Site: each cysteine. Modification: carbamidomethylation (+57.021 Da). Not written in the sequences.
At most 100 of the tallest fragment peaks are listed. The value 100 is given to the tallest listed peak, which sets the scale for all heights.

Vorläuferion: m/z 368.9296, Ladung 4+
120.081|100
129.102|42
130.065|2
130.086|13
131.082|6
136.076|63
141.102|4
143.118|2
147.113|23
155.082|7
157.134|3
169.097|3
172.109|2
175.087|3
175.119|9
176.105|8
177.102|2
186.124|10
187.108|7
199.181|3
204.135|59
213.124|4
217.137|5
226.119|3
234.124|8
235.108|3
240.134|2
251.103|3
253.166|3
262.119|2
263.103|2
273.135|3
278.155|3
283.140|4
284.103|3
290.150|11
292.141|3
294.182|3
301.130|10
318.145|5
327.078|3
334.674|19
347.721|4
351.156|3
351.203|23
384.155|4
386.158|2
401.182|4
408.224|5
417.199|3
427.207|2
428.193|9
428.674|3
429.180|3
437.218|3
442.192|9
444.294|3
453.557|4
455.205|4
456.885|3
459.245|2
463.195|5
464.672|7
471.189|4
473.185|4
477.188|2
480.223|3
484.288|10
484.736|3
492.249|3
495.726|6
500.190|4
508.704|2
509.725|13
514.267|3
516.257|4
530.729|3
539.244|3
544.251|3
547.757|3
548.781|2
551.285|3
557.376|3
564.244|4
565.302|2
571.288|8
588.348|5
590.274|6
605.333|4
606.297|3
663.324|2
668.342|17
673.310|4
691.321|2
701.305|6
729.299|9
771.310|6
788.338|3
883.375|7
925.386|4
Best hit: NFDKYHPGYFGK, 0.99
Elemental formula: C71H93N17O18 | Precursor mass error: +0.6 ppm | Backbone bonds with an ion: 10 of 11 | Organism: Homo sapiens | Precursor neutral mass: 1471.689 Da | Stretches of unproven order: Y5-H6
Peak identities: 147.113 y1 +K, 204.135 y2 +G, 351.203 y3 +F, 176.105 y3^2, 514.267 y4 +Y, 571.288 y5 +G, 668.342 y6 +P, 334.674 y6^2, 484.736 y8^2 +YH, 548.781 y9^2 +K, 606.297 y10^2 +D, 453.557 y11^3 +F, 262.119 b2 +NF, 480.223 b8^2, 129.102 y1-18, 130.086 y1-17, 186.124 y2-18, 187.108 y2-17, 788.338 b6-17, 234.124 a2, 155.082 PG internal, 235.108 FD-28 internal, 263.103 FD internal, 273.135 YH-28 internal, 292.141 HPG internal, 301.130 YH internal, 318.145 PGY internal, 455.205 YHPG internal, 544.251 DKYH internal, 120.081 F immonium, 136.076 Y immonium

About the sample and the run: The sample was prepared from Homo sapiens. The sample: clinical group: histologically normal; time: fetal; material: liver; extract: basic reversed-phase peptide fractionation; method: basic reversed-phase fractionation, LTQ Orbitrap Elite; fraction: 11. Frag. method: HCD.